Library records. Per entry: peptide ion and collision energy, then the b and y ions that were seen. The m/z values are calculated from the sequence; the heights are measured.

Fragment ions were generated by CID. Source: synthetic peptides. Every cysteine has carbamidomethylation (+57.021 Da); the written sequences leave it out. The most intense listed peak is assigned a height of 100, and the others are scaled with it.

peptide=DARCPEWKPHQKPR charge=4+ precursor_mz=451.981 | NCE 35
<peaks>
136.5895 (1) y(2)²⁺
172.0899 (1) b(3)²⁺
175.1190 (9) y(1)
187.0713 (6) b(2)
200.6370 (2) y(3)²⁺
222.4662 (1) y(5)³⁺
252.1052 (3) b(4)²⁺
264.6663 (8) y(4)²⁺
272.1717 (34) y(2)
297.5155 (3) y(7)³⁺
300.6316 (12) b(5)²⁺
333.1957 (9) y(5)²⁺
343.1725 (9) b(3)
359.5419 (74) y(8)³⁺
365.1529 (21) b(6)²⁺
380.8467 (4) b(9)³⁺
381.7221 (60) y(6)²⁺
400.2667 (26) y(3)
402.5561 (2) y(9)³⁺
426.5330 (10) b(10)³⁺
434.9070 (34) y(10)³⁺
445.7696 (90) y(7)²⁺
458.1925 (3) b(7)²⁺
469.2192 (13) b(11)³⁺
488.2506 (5) y(11)³⁺
503.2031 (29) b(4)
511.9175 (16) b(12)³⁺
522.2400 (2) b(8)²⁺
528.3253 (22) y(4)
538.8093 (59) y(8)²⁺
540.2843 (15) y(12)³⁺
544.2684 (5) b(13)³⁺
563.9633 (10) y(13)³⁺
600.2559 (1) b(5)
603.3306 (10) y(9)²⁺
639.2958 (100) b(10)²⁺
651.8569 (11) y(10)²⁺
665.3842 (7) y(5)
703.3251 (3) b(11)²⁺
729.2985 (38) b(6)
762.4370 (28) y(6)
767.3726 (1) b(12)²⁺
815.8990 (1) b(13)²⁺
915.3777 (6) b(7)
1043.4728 (1) b(8)
</peaks>

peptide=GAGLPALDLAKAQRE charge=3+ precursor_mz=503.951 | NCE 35
<peaks>
148.0604 (1) y(1)
186.0873 (1) b(3)
252.1323 (1) y(4)²⁺
299.1714 (8) b(4)
304.1616 (1) y(2)
316.1797 (1) y(5)²⁺
351.6983 (1) y(6)²⁺
396.2242 (1) b(5)
408.2403 (1) y(7)²⁺
432.2201 (1) y(3)
465.7538 (1) y(8)²⁺
467.2613 (1) b(6)
503.2572 (1) y(4)
504.2979 (1) b(11)²⁺
522.2958 (1) y(9)²⁺
539.8164 (1) b(12)²⁺
557.8144 (1) y(10)²⁺
580.3453 (1) b(7)
603.8457 (1) b(13)²⁺
606.3408 (100) y(11)²⁺
631.3522 (1) y(5)
662.8828 (1) y(12)²⁺
681.8962 (1) b(14)²⁺
691.3936 (18) y(13)²⁺
695.3723 (1) b(8)
702.3893 (1) y(6)
726.9121 (1) y(14)²⁺
808.4564 (1) b(9)
815.4734 (1) y(7)
879.4935 (1) b(10)
</peaks>

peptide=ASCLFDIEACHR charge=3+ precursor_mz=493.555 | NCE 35
<peaks>
159.0764 (4) b(2)
175.1190 (5) y(1)
272.1265 (3) y(4)²⁺
312.1779 (1) y(2)
319.1071 (3) b(3)
393.1898 (33) y(6)²⁺
432.1911 (4) b(4)
450.7032 (6) y(7)²⁺
472.2085 (7) y(3)
524.2375 (33) y(8)²⁺
543.2456 (12) y(4)
580.7795 (45) y(9)²⁺
660.7948 (100) y(10)²⁺
672.2882 (5) y(5)
694.2865 (2) b(6)
704.3109 (20) y(11)²⁺
785.3723 (14) y(6)
807.3705 (1) b(7)
900.3992 (1) y(7)
936.4131 (1) b(8)
1007.4503 (1) b(9)
1047.4677 (1) y(8)
</peaks>